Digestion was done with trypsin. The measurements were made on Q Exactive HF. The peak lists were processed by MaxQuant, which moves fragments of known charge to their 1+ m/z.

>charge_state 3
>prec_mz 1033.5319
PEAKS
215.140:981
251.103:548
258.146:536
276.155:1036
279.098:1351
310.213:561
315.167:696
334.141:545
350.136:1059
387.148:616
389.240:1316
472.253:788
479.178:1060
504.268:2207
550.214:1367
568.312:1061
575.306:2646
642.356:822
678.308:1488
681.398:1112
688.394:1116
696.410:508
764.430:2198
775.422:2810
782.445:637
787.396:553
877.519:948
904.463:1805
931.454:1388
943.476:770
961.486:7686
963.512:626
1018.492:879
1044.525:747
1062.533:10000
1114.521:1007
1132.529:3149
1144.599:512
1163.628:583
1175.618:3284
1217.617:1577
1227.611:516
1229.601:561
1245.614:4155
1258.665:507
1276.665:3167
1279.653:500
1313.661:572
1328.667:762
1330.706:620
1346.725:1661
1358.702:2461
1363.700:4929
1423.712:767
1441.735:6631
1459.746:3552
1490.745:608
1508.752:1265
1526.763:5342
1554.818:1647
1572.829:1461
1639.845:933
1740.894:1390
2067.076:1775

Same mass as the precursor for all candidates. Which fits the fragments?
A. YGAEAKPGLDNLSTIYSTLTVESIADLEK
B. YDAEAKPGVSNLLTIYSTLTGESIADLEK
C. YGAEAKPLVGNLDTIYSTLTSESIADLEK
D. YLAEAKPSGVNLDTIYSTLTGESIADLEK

B fits best.

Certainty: very high, 99%
Explained peaks: 215.140 is internal LT | 251.103 is a2 | 258.146 is y2-H2O | 276.155 is y2 | 279.098 is b2 | 315.167 is internal SNL | 350.136 is b3 | 389.240 is y3 | 479.178 is b4 | 504.268 is y4 | 550.214 is b5 | 568.312 is internal PGVSNL | 575.306 is y5 | 678.308 is b6 | 688.394 is y6 | 775.422 is y7 | 904.463 is y8 | 931.454 is b9 | 943.476 is y9-H2O | 961.486 is y9 | 1018.492 is b10 | 1044.525 is y10-H2O | 1062.533 is y10 | 1114.521 is b11-H2O | 1132.529 is b11 | 1175.618 is y11 | 1217.617 is a12 | 1227.611 is b12-H2O | 1245.614 is b12 | 1258.665 is y12-H2O | 1276.665 is y12 | 1330.706 is a13 | 1358.702 is b13 | 1363.700 is y13 | 1441.735 is b14-H2O | 1459.746 is b14 | 1508.752 is y14-H2O | 1526.763 is y14 | 1554.818 is b15-H2O | 1572.829 is b15 | 1639.845 is y15 | 1740.894 is y16